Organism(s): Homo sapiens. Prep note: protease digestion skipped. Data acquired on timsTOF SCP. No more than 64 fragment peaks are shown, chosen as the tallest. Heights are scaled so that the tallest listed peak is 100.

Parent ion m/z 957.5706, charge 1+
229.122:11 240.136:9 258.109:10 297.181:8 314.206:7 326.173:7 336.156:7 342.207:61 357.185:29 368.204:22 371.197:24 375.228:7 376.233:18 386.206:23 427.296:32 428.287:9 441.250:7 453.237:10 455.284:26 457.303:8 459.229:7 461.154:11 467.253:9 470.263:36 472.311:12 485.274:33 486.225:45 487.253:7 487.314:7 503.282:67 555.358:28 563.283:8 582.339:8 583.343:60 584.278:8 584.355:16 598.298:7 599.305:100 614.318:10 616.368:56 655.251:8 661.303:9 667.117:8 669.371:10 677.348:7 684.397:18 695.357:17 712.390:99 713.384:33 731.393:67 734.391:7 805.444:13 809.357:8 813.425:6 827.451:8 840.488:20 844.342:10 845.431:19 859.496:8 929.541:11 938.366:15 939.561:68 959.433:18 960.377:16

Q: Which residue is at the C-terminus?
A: That is valine (V).

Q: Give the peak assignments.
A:
375.228	y3
503.282	y4
616.368	y5
731.393	y6
342.207	b3
455.284	b4
583.343	b5
712.390	b6
840.488	b7
485.274	y4-H2O
713.384	y6-H2O
827.451	y7-NH3
695.357	b6-NH3
314.206	a3
427.296	a4
555.358	a5
684.397	a6
939.561	p-H2O
229.122	internal ID
258.109	internal QE
371.197	internal IQE
386.206	internal QEK
470.263	internal IDIQ
486.225	internal DIQE
584.355	b5 13C

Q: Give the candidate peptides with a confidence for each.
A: IIDIQEKV
Confidence: 0.99
Runners-up: none close

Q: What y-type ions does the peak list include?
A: y3, y4, y5 and y6.

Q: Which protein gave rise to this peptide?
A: Nucleoprotein TPR (TPR, P12270), residues 1421 to 1428.

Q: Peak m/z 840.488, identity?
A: Identity of m/z 840.488: b7 - the first 7 residues (IIDIQEK), charge 1+.